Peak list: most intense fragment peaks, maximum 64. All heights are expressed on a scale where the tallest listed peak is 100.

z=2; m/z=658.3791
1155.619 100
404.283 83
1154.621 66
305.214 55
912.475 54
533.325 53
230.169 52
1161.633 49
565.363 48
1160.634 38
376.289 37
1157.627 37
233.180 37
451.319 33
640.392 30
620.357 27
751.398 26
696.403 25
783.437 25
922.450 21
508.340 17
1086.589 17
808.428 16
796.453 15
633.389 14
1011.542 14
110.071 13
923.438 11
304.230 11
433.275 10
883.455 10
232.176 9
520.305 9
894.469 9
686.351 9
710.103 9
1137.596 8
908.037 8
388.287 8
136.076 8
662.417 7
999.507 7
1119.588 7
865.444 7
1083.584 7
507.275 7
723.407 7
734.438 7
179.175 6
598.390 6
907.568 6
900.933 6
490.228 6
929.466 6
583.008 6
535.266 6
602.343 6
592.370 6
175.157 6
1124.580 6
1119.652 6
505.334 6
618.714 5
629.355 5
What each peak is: [(451.319, "y(1) +K(+304.21)"), (508.340, "y(2) +G"), (565.363, "y(3) +G"), (696.403, "y(4) +M"), (783.437, "y(5) +S"), (912.475, "y(6) +E"), (404.283, "b(1) +(+304.21)-V"), (533.325, "b(2) +E"), (620.357, "b(3) +S"), (751.398, "b(4) +M"), (865.444, "b(6) +GG"), (894.469, "y(6)-18"), (602.343, "b(3)-18"), (376.289, "a(1)"), (505.334, "a(2)"), (723.407, "a(4)"), (305.214, "whole tag")]
Proposed peptides:
* (+304.21)-VESMGGK(+304.21) [0.99]
Mods: a TMTpro tag on the N-terminus and a TMTpro tag on K7
Calculated mass: 1314.7463 Da
Cleavages seen: 6 of 6
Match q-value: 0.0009
Observed mass: 1314.744 Da
Cleavage: one end was not made by the enzyme
Order not shown by the fragments: none

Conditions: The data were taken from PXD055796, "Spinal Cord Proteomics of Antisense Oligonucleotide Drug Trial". Biological source: Homo sapiens. Experimental condition: run type: fraction series; material: spinal cord tissue; extract: high-pH reversed-phase peptide fraction; fraction: 86. The peptides come from proteins digested with trypsin. MS/MS on Orbitrap Astral, fragmentation by HCD.